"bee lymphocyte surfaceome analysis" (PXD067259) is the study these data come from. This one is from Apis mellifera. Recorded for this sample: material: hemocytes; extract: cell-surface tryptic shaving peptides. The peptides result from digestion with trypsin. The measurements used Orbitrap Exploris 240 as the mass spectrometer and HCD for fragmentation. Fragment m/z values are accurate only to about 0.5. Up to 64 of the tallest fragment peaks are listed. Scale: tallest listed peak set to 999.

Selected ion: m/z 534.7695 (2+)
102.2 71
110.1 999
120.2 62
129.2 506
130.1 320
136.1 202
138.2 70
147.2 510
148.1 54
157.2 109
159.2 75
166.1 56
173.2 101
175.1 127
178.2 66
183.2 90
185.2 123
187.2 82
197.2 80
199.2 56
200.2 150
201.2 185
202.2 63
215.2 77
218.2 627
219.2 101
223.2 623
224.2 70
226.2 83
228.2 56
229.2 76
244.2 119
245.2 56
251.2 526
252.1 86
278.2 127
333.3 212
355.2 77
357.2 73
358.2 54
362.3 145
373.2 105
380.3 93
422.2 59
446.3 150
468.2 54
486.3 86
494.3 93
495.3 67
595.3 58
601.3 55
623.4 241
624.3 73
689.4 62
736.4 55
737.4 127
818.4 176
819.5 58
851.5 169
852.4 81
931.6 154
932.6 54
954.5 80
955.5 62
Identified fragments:
129.2  y1-H2O
147.2  y1
200.2  y2-H2O
201.2  y2-NH3
218.2  y2
223.2  a2
251.2  b2
333.3  y3
362.3  b3-H2O
380.3  b3
446.3  y4
494.3  b4
623.4  b5
624.3  b5 iso1
689.4  y6
736.4  b6
818.4  y7
819.5  y7 iso1
851.5  b7
852.4  b7 iso1
931.6  y8
932.6  y8 iso1
Likeliest peptide: HLENEIDAK - very strong
PTMs: none
Chemical formula: C45H73N13O17
Monoisotopic mass: 1067.5247 Da
Explained intensity: 52%
Protein match: Golgi SNAP receptor complex member 1 (413915, A0A7M7R936)
Taxon: Apis mellifera
Order not fixed by the main ion series: none